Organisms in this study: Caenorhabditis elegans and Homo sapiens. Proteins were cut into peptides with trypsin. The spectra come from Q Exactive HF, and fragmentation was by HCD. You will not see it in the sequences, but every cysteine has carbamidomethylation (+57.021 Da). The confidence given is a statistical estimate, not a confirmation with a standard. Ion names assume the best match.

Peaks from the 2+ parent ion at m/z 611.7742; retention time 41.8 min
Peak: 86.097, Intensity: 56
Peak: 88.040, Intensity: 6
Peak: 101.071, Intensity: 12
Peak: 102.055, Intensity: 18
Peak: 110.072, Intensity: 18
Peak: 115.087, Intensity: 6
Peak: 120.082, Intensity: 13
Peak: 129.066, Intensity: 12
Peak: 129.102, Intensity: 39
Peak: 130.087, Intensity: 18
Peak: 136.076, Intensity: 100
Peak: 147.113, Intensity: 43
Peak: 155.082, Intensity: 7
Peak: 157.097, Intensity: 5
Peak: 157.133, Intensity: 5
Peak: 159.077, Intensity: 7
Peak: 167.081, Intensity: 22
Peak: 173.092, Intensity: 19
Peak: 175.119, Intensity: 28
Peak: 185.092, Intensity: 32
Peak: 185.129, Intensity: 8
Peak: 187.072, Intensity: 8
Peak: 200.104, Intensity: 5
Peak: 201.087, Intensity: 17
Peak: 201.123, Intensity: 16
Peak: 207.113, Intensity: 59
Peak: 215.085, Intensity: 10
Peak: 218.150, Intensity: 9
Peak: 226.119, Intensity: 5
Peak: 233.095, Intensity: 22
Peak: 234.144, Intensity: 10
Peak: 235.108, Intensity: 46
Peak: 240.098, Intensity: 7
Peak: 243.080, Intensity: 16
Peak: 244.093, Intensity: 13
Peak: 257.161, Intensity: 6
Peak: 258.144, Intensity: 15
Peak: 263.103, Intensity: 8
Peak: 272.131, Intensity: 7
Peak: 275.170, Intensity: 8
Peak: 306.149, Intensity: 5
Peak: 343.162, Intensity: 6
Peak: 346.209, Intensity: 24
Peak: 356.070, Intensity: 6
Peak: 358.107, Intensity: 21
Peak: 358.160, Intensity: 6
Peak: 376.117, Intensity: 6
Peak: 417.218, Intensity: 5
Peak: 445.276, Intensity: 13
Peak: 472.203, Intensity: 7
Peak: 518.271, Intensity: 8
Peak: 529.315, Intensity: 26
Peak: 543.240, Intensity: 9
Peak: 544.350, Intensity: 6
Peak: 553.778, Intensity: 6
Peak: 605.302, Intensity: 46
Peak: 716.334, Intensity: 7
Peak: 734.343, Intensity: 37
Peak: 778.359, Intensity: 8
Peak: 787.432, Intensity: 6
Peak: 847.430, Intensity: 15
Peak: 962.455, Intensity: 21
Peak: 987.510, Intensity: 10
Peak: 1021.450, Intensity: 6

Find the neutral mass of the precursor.
Computed: 1221.534 Da. Method: (m/z − 1.00728) × 2.

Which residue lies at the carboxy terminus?
R (arginine).

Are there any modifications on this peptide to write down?
No, none to report.

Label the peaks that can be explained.
86.097 is immonium L/I, 88.040 is immonium D, 101.071 is immonium Q, 102.055 is a1+, 175.119 is y1+, 233.095 is a2+, 243.080 is b2-H2O+, 358.107 is b3-H2O+, 358.160 is internal DLE, 376.117 is b3+, 417.218 is y3+, 518.271 is y4+, 605.302 is y5+, 716.334 is y6-H2O+, 734.343 is y6+, 847.430 is y7+, 962.455 is y8+

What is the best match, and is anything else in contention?
- EMDLESTQNR (prob. 99%)